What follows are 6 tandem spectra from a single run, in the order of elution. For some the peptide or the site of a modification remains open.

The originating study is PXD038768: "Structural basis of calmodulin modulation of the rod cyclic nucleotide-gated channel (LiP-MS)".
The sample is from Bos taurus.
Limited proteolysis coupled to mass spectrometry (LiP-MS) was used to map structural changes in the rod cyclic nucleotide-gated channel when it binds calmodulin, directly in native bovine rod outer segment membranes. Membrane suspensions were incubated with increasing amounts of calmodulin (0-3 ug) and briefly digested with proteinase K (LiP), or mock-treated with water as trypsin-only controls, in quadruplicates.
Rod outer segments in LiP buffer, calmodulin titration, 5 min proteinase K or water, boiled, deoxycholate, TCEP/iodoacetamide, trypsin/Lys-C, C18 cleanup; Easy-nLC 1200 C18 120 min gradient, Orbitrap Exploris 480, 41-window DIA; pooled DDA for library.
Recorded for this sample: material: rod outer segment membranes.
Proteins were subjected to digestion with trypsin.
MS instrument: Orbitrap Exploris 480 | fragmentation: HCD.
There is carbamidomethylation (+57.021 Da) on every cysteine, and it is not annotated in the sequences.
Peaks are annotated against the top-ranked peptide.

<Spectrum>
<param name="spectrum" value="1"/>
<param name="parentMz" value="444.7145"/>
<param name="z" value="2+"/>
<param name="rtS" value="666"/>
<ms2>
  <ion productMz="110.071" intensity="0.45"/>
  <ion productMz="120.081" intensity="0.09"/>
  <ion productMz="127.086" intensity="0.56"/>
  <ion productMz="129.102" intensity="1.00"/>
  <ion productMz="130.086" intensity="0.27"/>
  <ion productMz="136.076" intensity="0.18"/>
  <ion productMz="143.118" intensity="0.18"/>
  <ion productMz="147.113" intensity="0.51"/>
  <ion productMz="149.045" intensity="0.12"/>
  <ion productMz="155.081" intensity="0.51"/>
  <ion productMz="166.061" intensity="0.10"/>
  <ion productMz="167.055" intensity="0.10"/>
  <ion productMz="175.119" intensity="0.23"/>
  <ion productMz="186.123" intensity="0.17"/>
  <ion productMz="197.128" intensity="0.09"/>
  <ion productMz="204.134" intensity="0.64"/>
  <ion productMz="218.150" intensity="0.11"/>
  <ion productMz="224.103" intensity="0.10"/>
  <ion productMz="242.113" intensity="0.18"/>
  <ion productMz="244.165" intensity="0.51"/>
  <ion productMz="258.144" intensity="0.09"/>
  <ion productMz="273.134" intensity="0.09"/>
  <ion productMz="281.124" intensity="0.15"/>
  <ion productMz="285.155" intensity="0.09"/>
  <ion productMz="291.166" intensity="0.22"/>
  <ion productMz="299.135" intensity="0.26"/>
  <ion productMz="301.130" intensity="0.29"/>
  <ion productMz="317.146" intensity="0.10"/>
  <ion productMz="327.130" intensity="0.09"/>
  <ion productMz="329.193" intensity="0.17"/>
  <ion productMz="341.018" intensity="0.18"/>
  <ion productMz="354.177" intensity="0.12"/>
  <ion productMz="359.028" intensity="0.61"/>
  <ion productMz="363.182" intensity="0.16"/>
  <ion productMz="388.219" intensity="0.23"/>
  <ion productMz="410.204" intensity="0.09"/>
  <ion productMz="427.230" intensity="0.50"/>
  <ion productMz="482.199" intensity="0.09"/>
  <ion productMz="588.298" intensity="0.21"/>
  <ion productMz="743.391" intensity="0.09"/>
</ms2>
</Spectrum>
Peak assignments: {"y1 +K": 147.11, "y2 +P": 244.17, "y5 +TNE": 588.30, "y6^2+ +H": 363.18, "b2 +YH": 301.13, "y1-H2O": 129.10, "y1-NH3": 130.09, "y6-H2O^2+": 354.18, "a2": 273.13, "int HTNE": 482.20, "immonium H": 110.07, "immonium Y": 136.08}
Shortlist:
1) YHTNEPK (0.95)
Mods: none | Elemental formula: C39H57N11O13 | Calculated mass: 887.4137 Da | Matched intensity: 39% | Peptide ends: one end was not made by the enzyme

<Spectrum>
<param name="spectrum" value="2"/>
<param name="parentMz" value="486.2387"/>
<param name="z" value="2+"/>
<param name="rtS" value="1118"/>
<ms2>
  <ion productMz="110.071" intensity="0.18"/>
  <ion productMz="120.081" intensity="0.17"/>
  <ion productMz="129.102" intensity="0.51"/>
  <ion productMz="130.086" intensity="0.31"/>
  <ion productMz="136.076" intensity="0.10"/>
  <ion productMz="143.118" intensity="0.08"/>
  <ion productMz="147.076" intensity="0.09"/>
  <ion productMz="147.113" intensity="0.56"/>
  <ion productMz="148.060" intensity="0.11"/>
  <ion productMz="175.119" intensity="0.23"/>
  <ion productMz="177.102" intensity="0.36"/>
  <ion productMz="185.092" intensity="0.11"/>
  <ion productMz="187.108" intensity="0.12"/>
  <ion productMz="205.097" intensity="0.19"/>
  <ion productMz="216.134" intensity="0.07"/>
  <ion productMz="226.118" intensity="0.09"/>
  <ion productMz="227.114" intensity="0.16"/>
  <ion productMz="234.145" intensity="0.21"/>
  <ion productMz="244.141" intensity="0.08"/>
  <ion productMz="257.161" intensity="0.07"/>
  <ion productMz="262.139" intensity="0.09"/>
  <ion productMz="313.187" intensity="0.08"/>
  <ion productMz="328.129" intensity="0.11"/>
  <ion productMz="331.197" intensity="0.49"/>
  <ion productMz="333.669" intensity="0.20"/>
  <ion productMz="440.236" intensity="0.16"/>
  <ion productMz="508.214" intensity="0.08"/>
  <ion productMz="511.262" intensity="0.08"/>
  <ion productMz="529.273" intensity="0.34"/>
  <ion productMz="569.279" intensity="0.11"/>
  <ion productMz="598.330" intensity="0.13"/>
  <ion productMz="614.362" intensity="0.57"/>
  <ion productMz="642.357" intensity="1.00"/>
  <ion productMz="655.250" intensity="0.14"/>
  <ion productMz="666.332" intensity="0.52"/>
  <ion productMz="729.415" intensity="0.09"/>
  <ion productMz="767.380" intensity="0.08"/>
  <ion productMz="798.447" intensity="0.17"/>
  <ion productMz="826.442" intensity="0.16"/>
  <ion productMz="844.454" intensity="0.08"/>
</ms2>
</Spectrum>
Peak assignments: {"y1 +R": 175.12, "y3 +HQ": 440.24, "y4 +E": 569.28, "y5 +P": 666.33, "y5^2+": 333.67, "y6 +T": 767.38, "b2 +GF": 205.10, "a2": 177.10, "immonium H": 110.07, "immonium F": 120.08}
Shortlist:
1) GFTPEHQR (0.99)
Mods: none | Elemental formula: C42H62N14O13 | Calculated mass: 970.4621 Da | Matched intensity: 26% | Peptide ends: one end was not made by the enzyme

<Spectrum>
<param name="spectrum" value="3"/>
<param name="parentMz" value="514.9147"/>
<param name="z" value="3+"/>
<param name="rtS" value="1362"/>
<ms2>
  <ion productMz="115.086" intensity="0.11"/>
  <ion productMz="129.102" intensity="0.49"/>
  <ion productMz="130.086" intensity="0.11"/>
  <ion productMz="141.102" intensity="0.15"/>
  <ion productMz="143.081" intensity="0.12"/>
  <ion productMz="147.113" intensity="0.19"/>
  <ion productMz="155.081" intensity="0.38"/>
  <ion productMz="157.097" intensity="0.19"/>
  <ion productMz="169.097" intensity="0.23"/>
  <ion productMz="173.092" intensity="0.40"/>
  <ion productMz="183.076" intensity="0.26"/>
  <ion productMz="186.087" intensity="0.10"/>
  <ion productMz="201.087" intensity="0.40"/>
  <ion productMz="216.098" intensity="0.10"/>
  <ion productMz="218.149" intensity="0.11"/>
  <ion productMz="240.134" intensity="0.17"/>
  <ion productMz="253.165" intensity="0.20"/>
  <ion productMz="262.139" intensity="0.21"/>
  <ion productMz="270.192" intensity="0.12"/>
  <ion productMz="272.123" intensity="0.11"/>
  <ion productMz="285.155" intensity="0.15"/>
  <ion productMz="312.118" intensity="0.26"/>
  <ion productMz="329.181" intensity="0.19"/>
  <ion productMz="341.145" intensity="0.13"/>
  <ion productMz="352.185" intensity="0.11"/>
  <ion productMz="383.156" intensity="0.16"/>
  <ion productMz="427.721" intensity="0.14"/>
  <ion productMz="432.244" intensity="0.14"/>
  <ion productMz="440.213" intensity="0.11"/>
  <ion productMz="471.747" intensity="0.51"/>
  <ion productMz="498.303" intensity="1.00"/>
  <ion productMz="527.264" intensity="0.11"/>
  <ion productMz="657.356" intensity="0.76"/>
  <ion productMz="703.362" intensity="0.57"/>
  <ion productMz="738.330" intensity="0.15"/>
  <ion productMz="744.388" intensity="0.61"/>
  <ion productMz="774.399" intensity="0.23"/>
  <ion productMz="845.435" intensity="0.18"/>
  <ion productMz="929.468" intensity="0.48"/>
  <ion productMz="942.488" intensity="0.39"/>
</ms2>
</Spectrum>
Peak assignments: {"y1 +K": 147.11, "y2 +D": 262.14, "y6": 703.36, "y6^2+": 352.19, "y7 +A": 774.40, "y8 +A": 845.44, "y9 +P": 942.49, "y9^2+": 471.75, "b2 +EA": 201.09, "y1-H2O": 129.10, "y1-NH3": 130.09, "y10-H2O^2+": 527.26, "b2-H2O": 183.08, "b3-H2O": 312.12, "b4-H2O": 383.16, "a2": 173.09, "int PAA": 240.13, "int AEA": 272.12}
Shortlist:
1) EAEAAEPAAPTKDDK (0.99)
Mods: none | Elemental formula: C64H103N17O27 | Calculated mass: 1541.7209 Da | Matched intensity: 46% | Peptide ends: one end was not made by the enzyme

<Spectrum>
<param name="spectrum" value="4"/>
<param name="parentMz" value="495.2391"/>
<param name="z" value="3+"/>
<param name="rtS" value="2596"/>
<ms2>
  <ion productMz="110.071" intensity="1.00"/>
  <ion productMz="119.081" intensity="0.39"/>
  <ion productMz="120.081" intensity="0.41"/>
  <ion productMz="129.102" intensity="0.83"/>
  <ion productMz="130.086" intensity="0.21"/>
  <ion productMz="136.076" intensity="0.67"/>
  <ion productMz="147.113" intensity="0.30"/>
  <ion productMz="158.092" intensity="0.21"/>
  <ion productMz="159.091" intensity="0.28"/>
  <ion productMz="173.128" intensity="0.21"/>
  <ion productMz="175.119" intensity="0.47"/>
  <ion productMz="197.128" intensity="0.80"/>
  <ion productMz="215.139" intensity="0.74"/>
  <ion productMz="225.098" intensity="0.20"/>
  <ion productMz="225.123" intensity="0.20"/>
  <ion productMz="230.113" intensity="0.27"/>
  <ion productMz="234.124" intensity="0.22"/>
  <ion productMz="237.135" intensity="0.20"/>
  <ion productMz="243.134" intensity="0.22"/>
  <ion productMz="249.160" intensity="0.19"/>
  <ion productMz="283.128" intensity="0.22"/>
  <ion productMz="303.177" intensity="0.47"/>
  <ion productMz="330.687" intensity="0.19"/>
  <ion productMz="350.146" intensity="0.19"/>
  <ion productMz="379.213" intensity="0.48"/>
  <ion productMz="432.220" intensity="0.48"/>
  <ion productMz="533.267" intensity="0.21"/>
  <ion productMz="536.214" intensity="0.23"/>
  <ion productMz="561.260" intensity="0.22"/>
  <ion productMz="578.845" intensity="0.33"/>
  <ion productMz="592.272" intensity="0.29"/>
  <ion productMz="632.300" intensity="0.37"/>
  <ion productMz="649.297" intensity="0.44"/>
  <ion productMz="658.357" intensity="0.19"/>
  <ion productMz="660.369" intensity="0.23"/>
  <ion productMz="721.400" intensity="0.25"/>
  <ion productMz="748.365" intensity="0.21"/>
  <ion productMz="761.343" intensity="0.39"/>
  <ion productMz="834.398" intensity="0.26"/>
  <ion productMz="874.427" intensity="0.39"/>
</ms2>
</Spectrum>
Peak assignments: {"y1 +R": 175.12, "y3 +GA": 303.18, "y4 +E": 432.22, "y5 +E": 561.26, "y6 +A": 632.30, "y7 +E": 761.34, "y8 +L": 874.43, "b2 +EL": 243.13, "y1-NH3": 158.09, "b2-H2O": 225.12, "b5-H2O": 592.27, "b7-H2O": 834.40, "a2": 215.14, "immonium H": 110.07}
Shortlist:
1) ELETHLEAEEGAR (0.99)
Mods: none | Elemental formula: C61H98N18O25 | Calculated mass: 1482.6951 Da | Matched intensity: 41% | Peptide ends: one end was not made by the enzyme

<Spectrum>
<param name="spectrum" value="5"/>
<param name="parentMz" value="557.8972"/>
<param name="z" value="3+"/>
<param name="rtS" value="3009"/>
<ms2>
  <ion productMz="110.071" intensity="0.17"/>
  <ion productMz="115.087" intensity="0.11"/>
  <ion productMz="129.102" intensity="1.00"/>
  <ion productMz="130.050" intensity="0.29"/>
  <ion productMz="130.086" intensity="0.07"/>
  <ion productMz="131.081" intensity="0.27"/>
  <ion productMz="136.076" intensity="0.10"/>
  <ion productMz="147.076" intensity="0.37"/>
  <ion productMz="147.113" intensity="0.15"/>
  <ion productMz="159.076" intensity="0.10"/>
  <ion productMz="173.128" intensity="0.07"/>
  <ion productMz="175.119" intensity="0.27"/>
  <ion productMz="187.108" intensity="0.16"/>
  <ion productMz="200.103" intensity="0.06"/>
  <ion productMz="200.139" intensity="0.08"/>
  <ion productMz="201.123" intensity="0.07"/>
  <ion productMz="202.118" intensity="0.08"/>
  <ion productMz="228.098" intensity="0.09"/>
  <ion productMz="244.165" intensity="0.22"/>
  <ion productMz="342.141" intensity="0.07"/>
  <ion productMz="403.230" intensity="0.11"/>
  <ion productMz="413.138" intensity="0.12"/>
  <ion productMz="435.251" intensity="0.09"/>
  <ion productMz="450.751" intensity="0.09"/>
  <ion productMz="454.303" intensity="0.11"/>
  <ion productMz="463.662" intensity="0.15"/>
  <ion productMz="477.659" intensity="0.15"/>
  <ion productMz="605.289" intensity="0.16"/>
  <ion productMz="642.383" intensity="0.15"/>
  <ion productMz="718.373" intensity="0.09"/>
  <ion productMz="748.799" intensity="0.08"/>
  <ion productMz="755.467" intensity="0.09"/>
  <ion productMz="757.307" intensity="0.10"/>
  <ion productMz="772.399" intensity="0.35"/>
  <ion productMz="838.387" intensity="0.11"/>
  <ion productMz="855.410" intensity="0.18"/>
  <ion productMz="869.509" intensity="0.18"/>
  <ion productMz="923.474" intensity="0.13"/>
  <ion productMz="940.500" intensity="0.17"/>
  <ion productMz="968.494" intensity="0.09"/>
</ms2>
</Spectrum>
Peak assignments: {"y1 +R": 175.12, "y3 +VE": 403.23, "y3^2+": 202.12, "y5 +SD": 605.29, "y6 +L": 718.37, "y13^2+": 757.31, "b2 +SA": 159.08, "y13-NH3^2+": 748.80, "a2": 131.08}
Shortlist:
1) SANAEDAQELSDVER, carrying a calcium ion in place of two protons (+37.947 Da) at an undetermined site (0.40)
2) none of these (0.60)

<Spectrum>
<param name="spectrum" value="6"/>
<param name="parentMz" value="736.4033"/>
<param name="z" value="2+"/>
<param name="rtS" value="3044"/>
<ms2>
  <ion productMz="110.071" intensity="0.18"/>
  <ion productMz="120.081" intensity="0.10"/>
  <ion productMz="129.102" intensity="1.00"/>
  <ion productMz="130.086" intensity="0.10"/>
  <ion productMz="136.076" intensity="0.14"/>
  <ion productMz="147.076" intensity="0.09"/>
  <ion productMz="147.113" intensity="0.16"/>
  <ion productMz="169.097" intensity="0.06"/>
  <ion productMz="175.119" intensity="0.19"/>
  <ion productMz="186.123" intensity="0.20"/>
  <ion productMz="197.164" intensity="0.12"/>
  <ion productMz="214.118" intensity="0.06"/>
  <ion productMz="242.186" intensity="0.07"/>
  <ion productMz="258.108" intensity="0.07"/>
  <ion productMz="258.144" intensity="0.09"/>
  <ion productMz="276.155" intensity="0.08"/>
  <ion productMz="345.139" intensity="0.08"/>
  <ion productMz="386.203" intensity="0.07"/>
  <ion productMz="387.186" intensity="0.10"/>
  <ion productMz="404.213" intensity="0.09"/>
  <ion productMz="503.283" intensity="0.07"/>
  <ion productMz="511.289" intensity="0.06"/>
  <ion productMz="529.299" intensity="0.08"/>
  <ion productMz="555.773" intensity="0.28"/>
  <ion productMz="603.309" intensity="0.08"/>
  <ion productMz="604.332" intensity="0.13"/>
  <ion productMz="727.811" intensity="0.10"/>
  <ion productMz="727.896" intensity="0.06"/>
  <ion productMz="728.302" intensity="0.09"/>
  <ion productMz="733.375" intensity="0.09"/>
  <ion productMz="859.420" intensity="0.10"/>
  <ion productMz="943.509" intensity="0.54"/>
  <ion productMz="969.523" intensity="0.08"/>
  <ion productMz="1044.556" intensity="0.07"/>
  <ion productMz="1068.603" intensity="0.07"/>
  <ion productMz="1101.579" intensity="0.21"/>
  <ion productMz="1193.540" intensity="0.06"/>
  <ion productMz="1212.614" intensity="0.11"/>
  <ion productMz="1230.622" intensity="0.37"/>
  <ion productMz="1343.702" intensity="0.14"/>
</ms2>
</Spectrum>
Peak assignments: {"y1 +K": 147.11, "y2 +E": 276.16, "y3 +Q": 404.21, "y4 +V": 503.28, "y5 +T": 604.33, "y6 +E": 733.38, "y8 +PL": 943.51, "y9 +T": 1044.56, "y10 +G": 1101.58, "y11 +E": 1230.62, "y12 +I": 1343.70, "b2 +KI": 242.19, "b5 +EGT": 529.30, "b9": 969.52, "b10 +V": 1068.60, "y1-H2O": 129.10, "y1-NH3": 130.09, "y2-H2O": 258.14, "y3-H2O": 386.20, "y3-NH3": 387.19, "y11-H2O": 1212.61, "b5-H2O": 511.29, "precursor-NH3^2+": 727.90, "int QE": 258.11}
Shortlist:
1) KIEGTPLETVQEK (0.99)
Mods: none | Elemental formula: C64H110N16O23 | Calculated mass: 1470.7930 Da | Matched intensity: 67% | Peptide ends: one end was not made by the enzyme